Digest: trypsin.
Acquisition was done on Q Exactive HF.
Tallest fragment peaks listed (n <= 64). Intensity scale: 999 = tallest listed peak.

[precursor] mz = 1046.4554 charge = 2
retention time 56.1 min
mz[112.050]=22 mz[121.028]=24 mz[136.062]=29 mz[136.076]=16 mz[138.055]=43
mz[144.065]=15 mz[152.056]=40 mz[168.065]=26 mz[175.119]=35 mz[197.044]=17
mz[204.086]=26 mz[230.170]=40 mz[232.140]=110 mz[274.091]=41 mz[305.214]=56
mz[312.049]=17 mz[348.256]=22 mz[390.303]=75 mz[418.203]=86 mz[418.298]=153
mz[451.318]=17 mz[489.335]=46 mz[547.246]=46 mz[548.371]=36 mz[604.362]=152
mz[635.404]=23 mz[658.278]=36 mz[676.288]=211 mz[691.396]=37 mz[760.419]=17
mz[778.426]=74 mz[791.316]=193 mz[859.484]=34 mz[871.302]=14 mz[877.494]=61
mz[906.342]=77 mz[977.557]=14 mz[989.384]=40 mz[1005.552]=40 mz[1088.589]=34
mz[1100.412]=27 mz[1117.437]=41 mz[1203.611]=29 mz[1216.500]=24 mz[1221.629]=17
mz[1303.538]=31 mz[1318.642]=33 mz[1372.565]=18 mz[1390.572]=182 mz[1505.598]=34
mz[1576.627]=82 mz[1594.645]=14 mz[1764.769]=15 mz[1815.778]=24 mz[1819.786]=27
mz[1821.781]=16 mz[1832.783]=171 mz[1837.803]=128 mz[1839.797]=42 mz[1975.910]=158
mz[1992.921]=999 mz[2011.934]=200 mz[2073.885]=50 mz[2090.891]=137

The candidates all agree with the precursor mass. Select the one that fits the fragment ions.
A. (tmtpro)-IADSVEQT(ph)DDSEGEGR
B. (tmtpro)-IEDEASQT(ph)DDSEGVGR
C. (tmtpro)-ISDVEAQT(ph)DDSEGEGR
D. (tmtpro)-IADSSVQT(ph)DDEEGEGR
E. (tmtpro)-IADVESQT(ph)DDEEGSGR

It's D: (tmtpro)-IADSSVQT(ph)DDEEGEGR. Match counts for b and y ions: 8 for A, 3 for B, 5 for C, 14 for D and 5 for E.

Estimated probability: 0.99
Annotation: 175.119: y1 +R | 232.140: y2 +G | 418.203: y4 +GE | 547.246: y5 +E | 676.288: y6 +E | 791.316: y7 +D | 906.342: y8 +D | 418.298: b1 +(tmtpro)-I | 489.335: b2 +A | 604.362: b3 +D | 691.396: b4 +S | 778.426: b5 +S | 877.494: b6 +V | 1005.552: b7 +Q | 658.278: y6-H2O | 989.384: y9-H3PO4 | 1117.437: y10-H3PO4 | 1216.500: y11-H3PO4 | 1303.538: y12-H3PO4 | 1390.572: y13-H3PO4 | 1505.598: y14-H3PO4 | 1576.627: y15-H3PO4 | 760.419: b5-H2O | 859.484: b6-H2O | 1088.589: b8-H3PO4 | 1203.611: b9-H3PO4 | 1318.642: b10-H3PO4 | 390.303: a1 | 977.557: a7 | 305.214: whole tag